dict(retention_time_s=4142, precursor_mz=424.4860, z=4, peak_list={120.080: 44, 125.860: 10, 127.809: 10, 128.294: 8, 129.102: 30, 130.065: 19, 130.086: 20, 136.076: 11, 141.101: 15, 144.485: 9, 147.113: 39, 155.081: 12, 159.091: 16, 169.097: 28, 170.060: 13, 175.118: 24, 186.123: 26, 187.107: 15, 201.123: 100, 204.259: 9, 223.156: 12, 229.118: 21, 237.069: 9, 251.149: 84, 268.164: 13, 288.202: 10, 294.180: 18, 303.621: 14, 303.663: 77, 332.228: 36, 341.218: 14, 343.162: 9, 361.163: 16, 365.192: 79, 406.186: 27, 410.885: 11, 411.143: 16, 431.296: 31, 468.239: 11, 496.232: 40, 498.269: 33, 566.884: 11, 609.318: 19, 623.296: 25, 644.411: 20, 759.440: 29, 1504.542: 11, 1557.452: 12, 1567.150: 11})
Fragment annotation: y1-H2O at 129.102, y1-NH3 at 130.086, y1 at 147.113, a2 at 223.156, b2 at 251.149, y2 at 332.228, int(LDN) at 343.162, b3 at 365.192, y3 at 431.296, a4 at 468.239, b4 at 496.232, b5 at 609.318, y5 at 644.411, y6 at 759.440
Call: LHNMIVDLDNVVK[Carbamidomethyl]K
ID confidence: good
Alternative assignments: none
Modifications: carbamidomethylation on K13 | Molecular formula: C74H127N21O22S | Theoretical neutral mass: 1693.9185 Da | Precursor mass error: -2.1 ppm | Matched intensity: 39% | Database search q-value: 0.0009 | Source protein: MICOS complex subunit MIC60 (IMMT, Q16891) | Location: 331-344 | Taxon: Homo sapiens

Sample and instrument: The study's record names Caenorhabditis elegans and Homo sapiens. Digestion enzyme: trypsin. Measured on Q Exactive HF (HCD).